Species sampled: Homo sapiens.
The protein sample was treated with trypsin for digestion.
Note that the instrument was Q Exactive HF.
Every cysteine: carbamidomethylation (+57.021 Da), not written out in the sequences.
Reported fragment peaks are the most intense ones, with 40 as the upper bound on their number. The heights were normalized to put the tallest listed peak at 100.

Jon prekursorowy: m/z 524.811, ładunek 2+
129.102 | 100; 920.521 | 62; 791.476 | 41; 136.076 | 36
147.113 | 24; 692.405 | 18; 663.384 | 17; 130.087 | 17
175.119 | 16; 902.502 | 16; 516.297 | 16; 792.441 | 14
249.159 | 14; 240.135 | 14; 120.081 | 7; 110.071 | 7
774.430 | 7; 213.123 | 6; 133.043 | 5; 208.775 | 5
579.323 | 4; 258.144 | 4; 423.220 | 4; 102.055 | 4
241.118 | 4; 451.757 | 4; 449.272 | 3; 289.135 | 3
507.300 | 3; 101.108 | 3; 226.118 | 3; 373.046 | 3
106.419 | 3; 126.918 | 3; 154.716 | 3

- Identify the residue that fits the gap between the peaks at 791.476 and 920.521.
  The gap comes to 129.045. The residue that fits is glutamate (E), residue mass 129.043.

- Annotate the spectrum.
  y1-18 (129.102); y7 (920.521); y6 (791.476); y1 (147.113); y5 (692.405); y1-17 (130.087); b7 (902.502); parent-17^2+ (516.297); b2-18 (240.135); imm. F (120.081); y4 (579.323); b2 (258.144); y3 (423.220); imm. E (102.055); b2-17 (241.118); b7^2+ (451.757); a1 (101.108)

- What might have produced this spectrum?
  KEVIRFEK, 99%

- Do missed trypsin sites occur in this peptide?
  2 skipped, after K1 and R5.

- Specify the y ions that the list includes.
  y1, y3, y4, y5, y6 and y7.